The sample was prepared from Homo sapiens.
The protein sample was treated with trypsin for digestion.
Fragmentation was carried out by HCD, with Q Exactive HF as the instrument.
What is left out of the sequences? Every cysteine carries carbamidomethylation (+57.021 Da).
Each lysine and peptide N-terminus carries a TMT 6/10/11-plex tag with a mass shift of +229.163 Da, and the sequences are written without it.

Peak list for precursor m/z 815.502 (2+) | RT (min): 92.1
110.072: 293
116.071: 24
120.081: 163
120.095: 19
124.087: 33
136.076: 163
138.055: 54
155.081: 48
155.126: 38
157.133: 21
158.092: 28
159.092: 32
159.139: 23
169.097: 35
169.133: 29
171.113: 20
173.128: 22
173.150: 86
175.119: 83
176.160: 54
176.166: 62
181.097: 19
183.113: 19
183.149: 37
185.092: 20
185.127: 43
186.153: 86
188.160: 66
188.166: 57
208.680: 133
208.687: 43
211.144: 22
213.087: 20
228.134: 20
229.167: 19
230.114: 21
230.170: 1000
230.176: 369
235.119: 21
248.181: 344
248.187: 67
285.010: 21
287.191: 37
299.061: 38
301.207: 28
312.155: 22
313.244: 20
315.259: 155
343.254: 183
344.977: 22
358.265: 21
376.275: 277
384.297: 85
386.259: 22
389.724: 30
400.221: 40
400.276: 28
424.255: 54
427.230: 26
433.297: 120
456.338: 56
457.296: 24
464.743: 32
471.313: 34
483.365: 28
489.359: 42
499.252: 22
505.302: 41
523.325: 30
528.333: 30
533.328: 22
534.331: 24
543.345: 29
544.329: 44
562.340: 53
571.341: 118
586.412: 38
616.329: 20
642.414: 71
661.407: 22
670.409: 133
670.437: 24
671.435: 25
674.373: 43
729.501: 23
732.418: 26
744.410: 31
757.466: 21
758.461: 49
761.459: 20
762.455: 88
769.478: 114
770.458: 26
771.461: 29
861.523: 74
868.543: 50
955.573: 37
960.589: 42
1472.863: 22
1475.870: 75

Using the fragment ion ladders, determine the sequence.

The precursor's neutral mass is 1628.989 Da, given m/z 815.502 and charge 2+.

Reading the y ions from the C-terminus, with water plus a proton (19.018) as the start:
y1 376.275: +357.257 = K(+229.16)
y2 433.297: +57.022 = G
y3 562.340: +129.043 = E
y5 762.455: +200.115 = a mass that would fit L/I + S, or T + V
y6 861.523: +99.068 = V
y7 960.589: +99.066 = V
Mass difference, last y ion to MH+: 669.41 = an unread stretch

b series | from N-terminus | start H+ (1.007):
b1 343.254: +342.247 = L/I with the terminal +229.16
b2 400.276: +57.022 = G
b3 457.296: +57.020 = G
b4 571.341: +114.045 = N
b5 670.409: +99.068 = V
b6 769.478: +99.069 = V
b7 868.543: +99.065 = V
b8 955.573: +87.030 = S

Given the precursor mass, the b ion at 955.573 and the y ion at 562.340 break bonds that are 113.09 apart: L/I

LGGNVVVSLEGK is the matched peptide, and its calculated mass is 1628.987 Da. The masses do not tell L from I, so that choice is not read from the ladders.

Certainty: 0.99
Identified fragments:
- whole tag, 230.170
- y1, 376.275
- b1, 343.254
- a1, 315.259
- b5, 670.409
- y2, 433.297
- b4, 571.341
- b6, 769.478
- y5, 762.455
- y6, 861.523
- a5, 642.414
- y3, 562.340
- b7, 868.543
- y3-18, 544.329
- y7, 960.589
- b8, 955.573
- a4, 543.345
- b2, 400.276
- b3, 457.296
- y1-18, 358.265